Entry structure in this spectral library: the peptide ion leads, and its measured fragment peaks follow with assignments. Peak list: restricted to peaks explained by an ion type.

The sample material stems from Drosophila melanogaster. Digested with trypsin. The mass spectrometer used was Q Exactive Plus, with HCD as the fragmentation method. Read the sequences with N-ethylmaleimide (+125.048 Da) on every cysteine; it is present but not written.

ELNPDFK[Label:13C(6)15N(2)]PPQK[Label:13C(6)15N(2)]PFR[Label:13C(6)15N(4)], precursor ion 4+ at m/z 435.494
120.081	8	immonium F
184.108	2	int. NP-CO
185.092	6	int. PD-CO
185.127	4	y1
212.103	3	int. NP
213.087	13	int. PD
215.128	3	y3++
215.139	12	a2
225.123	12	b2-H2O
226.118	2	int. PQ
228.135	3	int. LN
234.170	1	int. K[Label:13C(6)15N(2)]P
243.134	2	b2
284.185	5	int. FK[Label:13C(6)15N(2)]
296.513	3	y7+++
323.171	2	int. PPQ
327.130	1	int. NPD
332.196	2	y2
339.166	15	b3-H2O
346.450	6	y11++++
346.701	4	y11++++ M+1
360.155	3	int. PDF
387.227	1	y6-NH3++
390.905	5	y9+++
395.739	10	y6++
429.248	29	y3
444.265	75	y7++
459.282	5	int. K[Label:13C(6)15N(2)]PPQ
461.598	100	y11+++
496.265	3	int. PDFK[Label:13C(6)15N(2)]
499.612	3	y12+++
512.320	11	y8++
565.359	7	y4
585.854	18	y9++
634.359	2	y10-H2O++
643.367	33	y10++
691.893	7	y11++
693.419	3	y5
790.470	8	y6
887.522	25	y7
Confidence in the match: very strong, 99%

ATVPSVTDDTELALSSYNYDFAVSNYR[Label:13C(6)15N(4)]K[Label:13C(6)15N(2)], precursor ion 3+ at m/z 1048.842
254.150	30	b3-H2O
266.150	8	int. VPS-H2O
284.160	8	int. VPS
685.374	11	y5
855.483	7	y7
866.407	7	y14++
958.459	100	y16++
991.486	11	y26+++
1002.547	9	y8
1015.014	7	y17++
1117.573	7	y9
1130.057	11	y19++
1187.574	9	y20++
1245.082	12	y21++
1295.611	32	y22++
1345.139	13	y23++
1388.653	14	y24++
1437.186	65	y25++
1731.807	9	y14
Confidence in the match: very strong, 99%

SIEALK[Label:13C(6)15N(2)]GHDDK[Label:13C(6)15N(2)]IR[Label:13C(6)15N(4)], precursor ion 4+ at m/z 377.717
110.072	8	immonium H
173.129	100	a2
185.128	11	y1
201.124	9	b2
217.664	4	y3++
266.172	3	y4-H2O++
275.177	24	y4++
298.211	12	y2
332.691	5	y5++
369.888	4	y9+++
393.567	8	y10+++
401.223	5	y6++
429.731	24	y7++
434.321	11	y3
436.581	15	y11+++
474.276	5	y12+++
474.609	5	y12+++ M+1
488.777	5	y8-H2O++
497.786	27	y8++
503.283	4	p+++
549.348	10	y4
554.329	15	y9++
589.846	19	y10++
645.363	5	y11-H2O++
654.369	12	y11++
664.374	11	y5
858.454	9	y7
Confidence in the match: very strong, 99%

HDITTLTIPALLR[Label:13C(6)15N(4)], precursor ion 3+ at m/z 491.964
110.072	5	immonium H
141.102	3	int. PA-CO
169.097	5	int. PA
183.149	4	int. IP-CO
185.128	8	y1
187.144	4	int. IT-CO
197.129	2	int. IT-H2O
199.181	2	int. LL-CO
211.144	2	int. IP
215.139	2	int. IT
227.176	2	int. LL
253.093	5	b2
275.635	2	b5-H2O++
282.181	4	int. IPA
290.197	39	y5++
298.212	2	y2
332.178	2	b6-H2O++
346.738	1	y6++
348.167	2	b3-H2O
366.178	5	b3
382.701	12	b7-H2O++
391.706	5	b7++
395.264	3	int. IPAL
411.296	6	y3
449.214	3	b4-H2O
467.226	3	b4
482.333	11	y4
550.262	7	b5-H2O
568.273	10	b5
579.386	100	y5
653.362	1	a6
663.347	4	b6-H2O
681.357	8	b6
692.470	5	y6
764.394	29	b7-H2O
782.405	11	b7
793.517	6	y7
877.475	2	b8-H2O
895.488	1	b8
Confidence in the match: very strong, 99%